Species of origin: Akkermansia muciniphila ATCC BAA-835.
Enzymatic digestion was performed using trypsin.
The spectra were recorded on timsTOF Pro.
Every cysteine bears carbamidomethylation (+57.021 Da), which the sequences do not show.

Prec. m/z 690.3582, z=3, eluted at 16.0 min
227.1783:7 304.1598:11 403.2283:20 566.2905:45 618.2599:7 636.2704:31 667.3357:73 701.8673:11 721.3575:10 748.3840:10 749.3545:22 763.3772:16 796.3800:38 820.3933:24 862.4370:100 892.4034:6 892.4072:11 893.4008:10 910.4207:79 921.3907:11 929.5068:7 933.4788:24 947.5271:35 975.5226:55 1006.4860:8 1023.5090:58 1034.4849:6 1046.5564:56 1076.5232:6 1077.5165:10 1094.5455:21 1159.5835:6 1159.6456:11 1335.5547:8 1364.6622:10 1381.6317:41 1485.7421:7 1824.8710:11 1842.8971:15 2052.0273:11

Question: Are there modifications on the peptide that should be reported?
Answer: No modifications to list.

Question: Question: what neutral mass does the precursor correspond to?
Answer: The value is 2068.053 Da, the product of (m/z − 1.00728) and 3.

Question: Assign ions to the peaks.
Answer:
ion	m/z
b2+	227.1783
y2+	304.1598
y3+	403.2283
y4+	566.2905
PHTGEN internal	636.2704
y5+	667.3357
b13++	701.8673
y6+	796.3800
b8+	862.4370
y7-H2O+	892.4072
y7-NH3+	893.4008
y7+	910.4207
a9+	947.5271
b9+	975.5226
y8-NH3+	1006.4860
y8+	1023.5090
b10+	1046.5564
y9-H2O+	1076.5232
y9-NH3+	1077.5165
y9+	1094.5455
b11+	1159.6456
y16-H2O+	1824.8710
y16+	1842.8971

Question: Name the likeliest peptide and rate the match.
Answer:
  LLPHTGENIALNETYVER, firm

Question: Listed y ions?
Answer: y2, y3, y4, y5, y6, y7, y8, y9 and y16.

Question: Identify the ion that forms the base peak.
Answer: The ion observed at m/z 862.4370 is b8+. It represents the first 8 residues (LLPHTGEN), charge 1+.